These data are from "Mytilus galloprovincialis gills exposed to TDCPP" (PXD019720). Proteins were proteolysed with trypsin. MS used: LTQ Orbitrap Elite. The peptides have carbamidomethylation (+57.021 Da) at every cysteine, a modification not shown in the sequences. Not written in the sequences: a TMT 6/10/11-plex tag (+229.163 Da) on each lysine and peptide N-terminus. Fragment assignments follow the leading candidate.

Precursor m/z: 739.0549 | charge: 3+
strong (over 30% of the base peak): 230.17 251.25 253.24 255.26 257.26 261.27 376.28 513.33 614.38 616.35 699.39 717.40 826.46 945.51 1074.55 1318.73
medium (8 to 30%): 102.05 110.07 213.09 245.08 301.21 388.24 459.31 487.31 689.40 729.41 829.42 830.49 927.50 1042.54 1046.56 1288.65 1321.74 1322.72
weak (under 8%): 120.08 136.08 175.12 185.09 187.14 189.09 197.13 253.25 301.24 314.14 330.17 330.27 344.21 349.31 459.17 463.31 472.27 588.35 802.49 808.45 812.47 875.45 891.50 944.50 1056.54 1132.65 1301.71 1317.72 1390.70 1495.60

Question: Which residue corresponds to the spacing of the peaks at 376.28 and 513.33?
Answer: Observed difference: 137.05. Matching residue: histidine (H). Residue mass: 137.06.

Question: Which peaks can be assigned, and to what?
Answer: 376.28 -> y1, 513.33 -> y2, 614.38 -> y3, 729.41 -> y4, 826.46 -> y5, 927.50 -> y6, 1042.54 -> y7, 301.21 -> b1, 388.24 -> b2, 487.31 -> b3, 616.35 -> b4, 717.40 -> b5, 830.49 -> b6, 945.51 -> b7, 1074.55 -> b8, 1288.65 -> b10, 808.45 -> y5-H2O, 699.39 -> b5-H2O, 812.47 -> b6-H2O, 1056.54 -> b8-H2O, 459.31 -> a3, 588.35 -> a4, 689.40 -> a5, 802.49 -> a6, 1046.56 -> a8, 185.09 -> int PD-CO, 213.09 -> int PD, 245.08 -> int DE, 314.14 -> int DTP, 330.17 -> int VET, 459.17 -> int DEVD, 102.05 -> imm. E, 110.07 -> imm. H, 230.17 -> whole tag

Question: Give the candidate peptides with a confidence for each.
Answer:
  ASVETLDEVDTPDTHK	confident

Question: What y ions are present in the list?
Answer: y1, y2, y3, y4, y5, y6 and y7.

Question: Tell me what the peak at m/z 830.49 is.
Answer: m/z 830.49: b6, the first 6 residues (ASVETL), charge 1+.

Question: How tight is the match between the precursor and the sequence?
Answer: The deviation from the calculated m/z of 739.0547 is +0.3 ppm.

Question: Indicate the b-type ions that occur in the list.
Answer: b1, b2, b3, b4, b5, b6, b7, b8 and b10.